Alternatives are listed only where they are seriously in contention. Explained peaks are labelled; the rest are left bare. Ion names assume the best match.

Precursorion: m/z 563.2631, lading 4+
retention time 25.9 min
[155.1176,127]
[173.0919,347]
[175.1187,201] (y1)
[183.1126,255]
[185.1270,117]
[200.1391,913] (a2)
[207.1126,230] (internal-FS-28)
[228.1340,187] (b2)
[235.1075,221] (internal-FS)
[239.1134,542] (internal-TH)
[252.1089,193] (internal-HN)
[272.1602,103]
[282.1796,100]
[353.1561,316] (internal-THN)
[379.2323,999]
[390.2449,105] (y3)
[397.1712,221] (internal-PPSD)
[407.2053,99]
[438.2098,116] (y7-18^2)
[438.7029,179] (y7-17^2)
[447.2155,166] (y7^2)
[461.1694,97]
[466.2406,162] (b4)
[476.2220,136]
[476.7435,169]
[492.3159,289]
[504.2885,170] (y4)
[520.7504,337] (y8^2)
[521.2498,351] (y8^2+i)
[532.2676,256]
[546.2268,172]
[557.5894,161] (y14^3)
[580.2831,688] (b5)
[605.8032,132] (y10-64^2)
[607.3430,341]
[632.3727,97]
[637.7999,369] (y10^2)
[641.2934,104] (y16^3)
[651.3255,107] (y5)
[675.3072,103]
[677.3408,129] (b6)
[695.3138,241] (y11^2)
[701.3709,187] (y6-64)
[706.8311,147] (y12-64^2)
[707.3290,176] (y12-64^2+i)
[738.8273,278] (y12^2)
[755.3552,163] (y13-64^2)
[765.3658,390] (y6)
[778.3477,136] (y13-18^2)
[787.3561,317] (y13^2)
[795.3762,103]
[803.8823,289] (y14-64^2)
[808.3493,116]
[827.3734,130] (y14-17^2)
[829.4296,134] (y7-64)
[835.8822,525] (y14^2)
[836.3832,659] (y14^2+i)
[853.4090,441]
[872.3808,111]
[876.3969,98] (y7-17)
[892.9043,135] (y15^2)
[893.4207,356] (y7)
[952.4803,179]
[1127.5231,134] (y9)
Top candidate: NLTHNPPSDFSFQNM(+15.99)NSKR (prob. 0.99)
PTMs: oxidation on M15; Formula: C95H144N30O32S; Monoisotopic mass: 2249.0284 Da; Mass error: -2.3 ppm; Protein match: Serine/threonine-protein kinase 38-like (STK38L, Q9Y2H1); Residues: 249-267; Taxon: Homo sapiens; Neutral mass: 2249.023 Da; Order not fixed by the main ion series: N1-L2, S17-K18

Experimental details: Sample species: Homo sapiens. Experimental condition: strain: A549; material: cells; treatment: TNF-alpha; extract: FLAG-TNF receptor complex pull-down, in-gel digestion; method: SILAC labelling; fraction: 5. The peptides result from digestion with trypsin. Spectra were acquired by HCD fragmentation.